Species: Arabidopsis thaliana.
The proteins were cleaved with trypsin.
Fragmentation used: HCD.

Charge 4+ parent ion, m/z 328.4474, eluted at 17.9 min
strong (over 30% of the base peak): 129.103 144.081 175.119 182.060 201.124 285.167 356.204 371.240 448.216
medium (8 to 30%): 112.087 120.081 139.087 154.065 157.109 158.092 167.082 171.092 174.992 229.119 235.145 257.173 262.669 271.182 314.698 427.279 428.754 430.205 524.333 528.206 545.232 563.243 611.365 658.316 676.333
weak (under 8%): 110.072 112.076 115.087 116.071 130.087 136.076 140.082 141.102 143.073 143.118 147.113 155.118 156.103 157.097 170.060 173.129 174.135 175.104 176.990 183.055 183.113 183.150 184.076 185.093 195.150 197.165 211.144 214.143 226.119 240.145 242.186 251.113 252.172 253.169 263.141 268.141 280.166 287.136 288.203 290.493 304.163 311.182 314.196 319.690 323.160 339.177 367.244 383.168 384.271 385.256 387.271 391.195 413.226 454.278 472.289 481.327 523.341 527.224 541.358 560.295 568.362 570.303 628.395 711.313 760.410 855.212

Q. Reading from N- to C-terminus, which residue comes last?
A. Arginine, R.

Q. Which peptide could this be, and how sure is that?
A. RQAVDISPLRR, 99%

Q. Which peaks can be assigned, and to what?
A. 175.119 is y1+; 356.204 is b3+; 285.167 is b2+; 371.240 is y6++; 314.698 is y5++; 271.182 is y4++; 428.754 is y7++; 157.109 is y1-H2O+; 112.087 is imm(R-NH3); 611.365 is y5-NH3+; 524.333 is y4-NH3+; 257.173 is a2+; 262.669 is y4-NH3++; 158.092 is y1-NH3+; 427.279 is y3-NH3+; 541.358 is y4+; 268.141 is b2-NH3+; 367.244 is internal-PLR; 454.278 is internal-SPLR; 339.177 is b3-NH3+; 214.143 is y3-NH3++; 628.395 is y5+; 570.303 is b5+; 314.196 is y2-NH3+

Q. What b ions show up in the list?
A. b2, b3 and b5.

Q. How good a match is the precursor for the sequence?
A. The m/z calculates to 328.4467, so the error is +2.0 ppm.